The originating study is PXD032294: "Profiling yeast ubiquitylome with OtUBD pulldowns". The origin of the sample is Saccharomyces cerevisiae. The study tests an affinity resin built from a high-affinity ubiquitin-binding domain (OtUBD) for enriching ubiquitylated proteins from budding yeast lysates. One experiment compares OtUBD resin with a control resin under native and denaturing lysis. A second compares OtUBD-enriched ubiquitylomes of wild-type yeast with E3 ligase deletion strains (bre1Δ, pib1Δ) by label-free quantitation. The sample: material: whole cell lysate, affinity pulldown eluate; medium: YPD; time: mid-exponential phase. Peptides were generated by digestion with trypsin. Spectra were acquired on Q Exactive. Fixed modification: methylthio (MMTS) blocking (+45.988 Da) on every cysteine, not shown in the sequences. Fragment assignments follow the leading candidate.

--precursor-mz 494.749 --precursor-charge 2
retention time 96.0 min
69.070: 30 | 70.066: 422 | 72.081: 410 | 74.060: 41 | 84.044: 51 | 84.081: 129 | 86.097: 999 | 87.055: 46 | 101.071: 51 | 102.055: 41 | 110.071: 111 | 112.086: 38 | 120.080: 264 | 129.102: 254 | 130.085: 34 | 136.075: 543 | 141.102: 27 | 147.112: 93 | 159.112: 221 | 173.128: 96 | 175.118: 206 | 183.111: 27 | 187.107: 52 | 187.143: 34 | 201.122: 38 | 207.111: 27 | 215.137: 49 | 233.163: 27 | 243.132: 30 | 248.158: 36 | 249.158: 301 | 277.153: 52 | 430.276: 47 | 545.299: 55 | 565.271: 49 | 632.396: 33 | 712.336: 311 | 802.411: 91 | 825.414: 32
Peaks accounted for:
m/z 86.097: immonium L/I
m/z 136.075: immonium Y
m/z 712.336: y6
m/z 249.158: a2
m/z 120.080: immonium F
m/z 175.118: y1
m/z 277.153: b2
m/z 565.271: y5
m/z 74.060: immonium T
m/z 112.086: immonium R-NH3
m/z 825.414: y7
ID: YLFSTAMR (confidence 95%)
Mods: none
Calculated mass: 987.4848 Da
Matched intensity: 53%
Protein match: Periodic tryptophan protein 2 (PWP2, P25635)
Location: 815-822
Species: Saccharomyces cerevisiae
Observed mass: 987.483 Da
Order not shown by the fragments: S4-M7